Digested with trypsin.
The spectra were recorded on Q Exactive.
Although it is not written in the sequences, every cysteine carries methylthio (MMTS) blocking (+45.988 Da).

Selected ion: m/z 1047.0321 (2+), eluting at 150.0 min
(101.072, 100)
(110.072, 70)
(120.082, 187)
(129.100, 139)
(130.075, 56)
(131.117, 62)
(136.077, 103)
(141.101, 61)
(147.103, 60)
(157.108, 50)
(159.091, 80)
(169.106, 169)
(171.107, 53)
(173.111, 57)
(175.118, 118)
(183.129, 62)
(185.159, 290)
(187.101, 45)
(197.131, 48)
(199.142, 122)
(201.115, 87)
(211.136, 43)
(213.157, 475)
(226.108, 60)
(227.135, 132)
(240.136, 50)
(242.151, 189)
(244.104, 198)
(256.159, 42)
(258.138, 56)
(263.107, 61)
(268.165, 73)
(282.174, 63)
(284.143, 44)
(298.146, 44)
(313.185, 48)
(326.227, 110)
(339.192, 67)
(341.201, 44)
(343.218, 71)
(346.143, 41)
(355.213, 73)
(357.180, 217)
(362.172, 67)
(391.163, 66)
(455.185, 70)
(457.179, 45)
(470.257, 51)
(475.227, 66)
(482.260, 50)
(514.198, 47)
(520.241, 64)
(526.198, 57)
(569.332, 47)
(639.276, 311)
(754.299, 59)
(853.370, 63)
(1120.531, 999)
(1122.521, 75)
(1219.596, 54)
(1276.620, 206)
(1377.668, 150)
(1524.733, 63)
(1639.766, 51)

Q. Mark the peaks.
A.
* 175.118 = y1
* 526.198 = y4
* 639.276 = y5
* 754.299 = y6
* 853.370 = y7
* 1120.531 = y10
* 1219.596 = y11
* 1276.620 = y12
* 1377.668 = y13
* 1524.733 = y14
* 1639.766 = y15
* 213.157 = b2
* 569.332 = b5
* 157.108 = y1-H2O
* 199.142 = internal-VV
* 242.151 = internal-LQ
* 268.165 = internal-VPA
* 391.163 = internal-QDF
* 470.257 = internal-LLQD
* 482.260 = internal-PAVVD
* 101.072 = Imm-Q
* 120.082 = Imm-F

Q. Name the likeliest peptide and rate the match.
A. VLLQDFTGVPAVVDLACMR
Estimated probability: 99%

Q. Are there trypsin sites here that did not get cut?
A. None were missed.